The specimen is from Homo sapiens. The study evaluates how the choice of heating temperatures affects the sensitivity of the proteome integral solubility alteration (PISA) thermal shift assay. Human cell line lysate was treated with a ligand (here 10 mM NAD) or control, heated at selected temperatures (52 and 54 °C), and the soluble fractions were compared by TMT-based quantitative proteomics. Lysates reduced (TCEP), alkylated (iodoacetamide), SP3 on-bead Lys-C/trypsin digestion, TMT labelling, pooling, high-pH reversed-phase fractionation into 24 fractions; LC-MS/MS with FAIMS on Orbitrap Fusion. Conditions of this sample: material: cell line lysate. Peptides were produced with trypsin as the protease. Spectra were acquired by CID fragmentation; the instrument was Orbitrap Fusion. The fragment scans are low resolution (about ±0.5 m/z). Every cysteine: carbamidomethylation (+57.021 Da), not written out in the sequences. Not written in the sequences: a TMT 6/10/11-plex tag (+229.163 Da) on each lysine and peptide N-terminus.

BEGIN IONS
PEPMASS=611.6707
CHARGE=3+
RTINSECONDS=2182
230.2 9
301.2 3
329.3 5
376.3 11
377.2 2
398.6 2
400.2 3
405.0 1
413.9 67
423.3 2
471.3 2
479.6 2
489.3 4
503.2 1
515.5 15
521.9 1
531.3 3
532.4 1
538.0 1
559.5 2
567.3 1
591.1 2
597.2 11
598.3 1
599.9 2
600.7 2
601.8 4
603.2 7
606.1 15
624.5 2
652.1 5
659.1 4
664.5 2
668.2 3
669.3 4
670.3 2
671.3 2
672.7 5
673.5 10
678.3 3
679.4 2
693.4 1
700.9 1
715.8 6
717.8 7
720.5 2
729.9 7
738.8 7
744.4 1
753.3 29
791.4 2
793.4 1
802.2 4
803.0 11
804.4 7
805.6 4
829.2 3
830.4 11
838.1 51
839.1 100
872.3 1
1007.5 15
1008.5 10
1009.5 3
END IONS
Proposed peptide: VAMFLTDSNNIK plus a sodium ion in place of a proton (+21.982 Da), site not determined
Probability correct: 90%
Protein: Lysine--tRNA ligase (KARS1, Q15046); Residues: 554-565; Organism: Homo sapiens
Matched peaks:
m/z 376.3: y1 +K
m/z 489.3: y2 +I
m/z 804.4: y5 +SNN
m/z 652.1: y9++
m/z 753.3: y11++ +AM
m/z 329.3: b1 +V
m/z 400.2: b2 +A
m/z 531.3: b3 +M
m/z 678.3: b4 +F
m/z 791.4: b5 +L
m/z 515.5: b7++ +TD(+21.98)
m/z 720.5: b11-H2O++
m/z 301.2: a1
m/z 606.1: prec-H2O+++
m/z 377.2: y1 M+1
m/z 532.4: b3 M+1
m/z 679.4: b4 M+1